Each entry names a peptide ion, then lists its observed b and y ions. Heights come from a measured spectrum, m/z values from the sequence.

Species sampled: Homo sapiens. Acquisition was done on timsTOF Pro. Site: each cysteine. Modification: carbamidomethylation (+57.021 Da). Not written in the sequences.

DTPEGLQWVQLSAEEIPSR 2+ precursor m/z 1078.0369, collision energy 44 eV
359.204	100	y3+
443.177	23	b4+
472.288	23	y4+
500.199	20	b5+
601.330	5	y5+
613.283	20	b6+
730.373	19	y6+
741.341	19	b7+
801.410	16	y7+
888.442	17	y8+
927.421	30	b8+
1001.526	13	y9+
1026.489	24	b9+
1129.585	17	y10+
1154.548	10	b10+
1228.653	13	y11+
1267.632	6	b11+
1414.733	8	y12+
1542.791	6	y13+

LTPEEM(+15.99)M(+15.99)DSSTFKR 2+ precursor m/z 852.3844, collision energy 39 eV
303.214	100	y2+
551.330	65	y4+
717.312	14	b6+
725.394	51	y6+
987.456	72	y8+
1134.492	75	y9+
1263.534	54	y10+
1489.630	43	y12+

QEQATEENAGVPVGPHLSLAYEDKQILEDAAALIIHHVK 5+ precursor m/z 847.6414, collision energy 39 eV
246.181	75	y2+
258.108	57	b2+
383.240	49	y3+
386.167	45	b3+
430.279	84	y7++
457.204	22	b4+
465.798	46	y8++
520.299	37	y4+
558.252	45	b5+
633.383	100	y5+
658.870	44	y12++
687.294	22	b6+
715.412	48	y13++
746.467	45	y6+
771.954	75	y14++
816.337	11	b7+
835.983	53	y15++
859.551	57	y7+
879.426	70	b17++
930.380	23	b8+
930.588	38	y8+
957.544	33	y17++
1001.625	41	y9+
1022.065	58	y18++
1058.438	70	b10+
1072.663	35	y10+
1096.535	82	b21++
1103.597	23	y19++
1139.115	53	y20++
1157.507	22	b11+
1187.690	72	y11+
1429.816	33	y13+
1542.900	10	y14+

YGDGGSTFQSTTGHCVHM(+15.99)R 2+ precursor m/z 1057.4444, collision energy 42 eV
322.154	100	y2+
459.213	97	y3+
537.194	74	b6+
558.282	72	y4+
718.312	69	y5+
785.310	68	b8+
855.371	51	y6+
912.393	62	y7+
913.369	76	b9+
1013.440	70	y8+
1101.448	62	b11+
1114.488	85	y9+
1201.520	80	y10+
1202.496	34	b12+
1396.576	43	b14+

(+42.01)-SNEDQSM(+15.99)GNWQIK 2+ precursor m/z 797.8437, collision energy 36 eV
260.197	100	y2+
373.135	40	b3+
388.255	78	y3+
488.162	65	b4+
574.335	13	y4+
688.378	13	y5+
703.253	49	b6+
745.399	73	y6+
892.435	13	y7+
979.467	30	y8+
1107.525	48	y9+
1207.432	12	b10+
1222.552	53	y10+

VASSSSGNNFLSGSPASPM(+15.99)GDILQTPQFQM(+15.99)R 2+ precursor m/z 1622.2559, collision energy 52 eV
322.154	84	y2+
450.213	64	y3+
597.281	87	y4+
690.305	74	b8+
804.348	17	b9+
822.393	100	y6+
923.440	97	y7+
951.417	62	b10+
1051.499	17	y8+
1064.501	38	b11+
1151.533	75	b12+
1164.583	35	y9+
1208.554	33	b13+
1550.708	49	b17+

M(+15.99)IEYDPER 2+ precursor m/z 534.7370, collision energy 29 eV
261.127	43	b2+
304.162	51	y2+
390.169	28	b3+
401.214	94	y3+
516.241	40	y4+
679.305	67	y5+
808.347	100	y6+
921.431	17	y7+

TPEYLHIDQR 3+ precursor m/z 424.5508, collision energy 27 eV
199.108	26	b2+
303.178	81	y2+
334.677	59	y5++
391.219	23	y6++
418.204	43	y3+
472.751	21	y7++
485.237	20	b8++
491.214	10	b4+
531.289	100	y4+
537.272	23	y8++
668.347	51	y5+
781.432	25	y6+
944.495	27	y7+
1073.537	10	y8+

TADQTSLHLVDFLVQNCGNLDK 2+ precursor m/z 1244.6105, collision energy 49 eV
489.267	80	y4+
517.225	89	b5+
546.288	67	y5+
717.341	48	b7+
820.362	48	y7+
948.420	100	y8+
967.484	55	b9+
1047.489	94	y9+
1181.580	15	b11+
1422.668	35	y12+

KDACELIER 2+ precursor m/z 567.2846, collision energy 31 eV
304.162	40	y2+
315.166	28	b3+
417.246	79	y3+
530.330	54	y4+
604.240	54	b5+
659.372	50	y5+
717.324	47	b6+
819.403	40	y6+
890.440	39	y7+
959.450	35	b8+
1005.467	100	y8+

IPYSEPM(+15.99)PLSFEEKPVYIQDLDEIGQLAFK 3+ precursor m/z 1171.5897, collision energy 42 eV
478.302	98	y4+
590.282	82	b5+
663.382	65	y6+
930.958	100	b16++
1133.620	16	y10+
1190.574	18	b20++
1340.199	92	y23++
1518.233	100	b26++

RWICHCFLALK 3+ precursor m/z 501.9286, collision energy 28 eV
260.197	54	y2+
343.188	36	b2+
456.272	40	b3+
457.200	100	b6++
530.734	56	b7++
587.276	22	b8++
591.386	19	y5+
616.302	53	b4+
679.336	59	b10++
751.417	77	y6+
753.361	48	b5+

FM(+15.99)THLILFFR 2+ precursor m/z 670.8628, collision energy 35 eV
295.111	30	b2+
322.187	20	y2+
396.159	15	b3+
469.256	35	y3+
533.218	24	b4+
582.340	47	y4+
646.302	27	b5+
695.424	100	y5+
759.386	20	b6+
808.508	38	y6+
872.470	24	b7+
945.567	15	y7+
1019.538	8	b8+
1046.615	13	y8+